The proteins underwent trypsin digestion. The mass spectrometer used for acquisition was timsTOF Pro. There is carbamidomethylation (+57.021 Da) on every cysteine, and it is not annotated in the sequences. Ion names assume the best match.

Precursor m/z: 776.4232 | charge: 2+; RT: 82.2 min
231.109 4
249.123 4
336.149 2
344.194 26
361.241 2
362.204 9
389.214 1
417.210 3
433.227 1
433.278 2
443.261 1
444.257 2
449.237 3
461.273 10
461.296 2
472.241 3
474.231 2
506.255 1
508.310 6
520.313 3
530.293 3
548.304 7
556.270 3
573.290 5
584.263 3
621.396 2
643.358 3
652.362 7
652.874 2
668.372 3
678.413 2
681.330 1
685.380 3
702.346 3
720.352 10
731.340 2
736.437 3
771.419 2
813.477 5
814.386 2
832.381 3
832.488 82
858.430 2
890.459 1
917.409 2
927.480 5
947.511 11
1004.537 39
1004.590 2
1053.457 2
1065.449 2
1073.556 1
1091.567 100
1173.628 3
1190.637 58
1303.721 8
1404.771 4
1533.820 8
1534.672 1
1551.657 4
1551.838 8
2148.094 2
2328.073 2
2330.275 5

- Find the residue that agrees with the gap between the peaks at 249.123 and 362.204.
  The spacing of 113.081 matches leucine or isoleucine (L/I), whose residue mass is 113.084.

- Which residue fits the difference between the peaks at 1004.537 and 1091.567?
  Gap of 87.030 observed, consistent with residue mass 87.032 for serine (S).

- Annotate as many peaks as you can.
  361.24 (y3 +TIK) | 508.31 (y4 +F) | 621.40 (y5 +L) | 678.41 (y6 +G) | 832.49 (y8 +PG) | 947.51 (y9 +D) | 1004.54 (y10 +G) | 1091.57 (y11 +S) | 1190.64 (y12 +V) | 1303.72 (y13 +I) | 652.36 (y13++) | 1404.77 (y14 +T) | 249.12 (b2 +FT) | 362.20 (b3 +I) | 461.27 (b4 +V) | 548.30 (b5 +S) | 720.35 (b7 +GD) | 1073.56 (y11-H2O) | 643.36 (y13-H2O++) | 231.11 (b2-H2O) | 344.19 (b3-H2O) | 443.26 (b4-H2O) | 530.29 (b5-H2O) | 702.35 (b7-H2O) | 433.28 (a4) | 520.31 (a5) | 1551.84 (p)

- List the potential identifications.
  FTIVSGDPGGLFTIK - very strong, 99%